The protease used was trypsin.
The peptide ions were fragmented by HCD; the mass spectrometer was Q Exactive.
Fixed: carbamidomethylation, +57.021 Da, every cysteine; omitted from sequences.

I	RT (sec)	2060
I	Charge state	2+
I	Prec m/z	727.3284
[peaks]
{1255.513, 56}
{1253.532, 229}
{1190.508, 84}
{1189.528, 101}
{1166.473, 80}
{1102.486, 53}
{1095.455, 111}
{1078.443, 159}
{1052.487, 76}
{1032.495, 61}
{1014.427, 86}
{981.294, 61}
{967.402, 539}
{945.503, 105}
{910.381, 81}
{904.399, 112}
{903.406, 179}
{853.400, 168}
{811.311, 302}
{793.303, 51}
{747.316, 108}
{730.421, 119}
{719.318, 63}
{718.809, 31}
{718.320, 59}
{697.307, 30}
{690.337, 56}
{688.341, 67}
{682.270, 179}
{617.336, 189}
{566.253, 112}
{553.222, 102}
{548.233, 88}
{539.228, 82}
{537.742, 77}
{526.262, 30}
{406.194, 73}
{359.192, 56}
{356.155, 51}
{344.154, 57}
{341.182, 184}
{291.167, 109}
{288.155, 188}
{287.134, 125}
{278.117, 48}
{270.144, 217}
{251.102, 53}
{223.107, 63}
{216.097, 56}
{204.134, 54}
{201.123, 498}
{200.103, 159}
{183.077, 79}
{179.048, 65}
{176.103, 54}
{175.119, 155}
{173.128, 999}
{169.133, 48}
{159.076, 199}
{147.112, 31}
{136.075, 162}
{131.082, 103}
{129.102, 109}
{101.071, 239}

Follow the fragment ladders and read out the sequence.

For precursor m/z 727.3284 and charge 2+: neutral mass 1452.642 Da.

The y-ion series, read from the C-terminus, with a start of 19.018 (water plus a proton):
y1 147.112: +128.094 = K
y2 204.134: +57.022 = G
y3 291.167: +87.033 = S
y4 406.194: +115.027 = D
y5 553.222: +147.028 = M(+15.99)
y6 682.270: +129.048 = E
y7 811.311: +129.041 = E
y8 910.381: +99.070 = V
y9 967.402: +57.021 = G
y10 1095.455: +128.053 = Q
y12 1253.532: +158.077 = a gap that fits A + S, or G + T (order open)
Interval from the last y ion to the full peptide (MH+): 200.12 = a gap that fits L/I + S, or T + V (order open)

Starting from a proton (1.007), the b series reads from the N-terminus:
b2 201.123: +200.116 = a gap that fits L/I + S, or T + V (order open)
b3 288.155: +87.032 = S
b4 359.192: +71.037 = A

Reading, N- to C-terminus: [200.116]SAQGVEEM(+15.99)DSGK (unresolved stretches are given as masses).

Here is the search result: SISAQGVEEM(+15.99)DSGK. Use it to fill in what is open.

SI weighs 200.116, for the gap of 200.116.
The peptide's calculated mass is 1452.640 Da.

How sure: 0.99
What each peak is: 173.128 = a2, 967.402 = y9, 201.123 = b2, 811.311 = y7, 101.071 = imm(Q), 1253.532 = y12, 270.144 = b3-H2O, 159.076 = int(SA), 288.155 = b3, 341.182 = b4-H2O, 682.270 = y6, 903.406 = y9-CH4SO, 200.103 = int(AQ), 1078.443 = y10-NH3, 287.134 = int(SAQ), 1095.455 = y10, 129.102 = y1-H2O, 291.167 = y3, 747.316 = y7-CH4SO, 131.082 = int(SA-CO), 553.222 = y5, 1189.528 = y12-CH4SO, 548.233 = y10++, 539.228 = y10-H2O++, 910.381 = y8, 406.194 = y4, 718.320 = p-H2O++, 344.154 = int(SAQG), 359.192 = b4, 204.134 = y2, 793.303 = y7-H2O, 147.112 = y1, 718.809 = p-NH3++, 526.262 = b6-H2O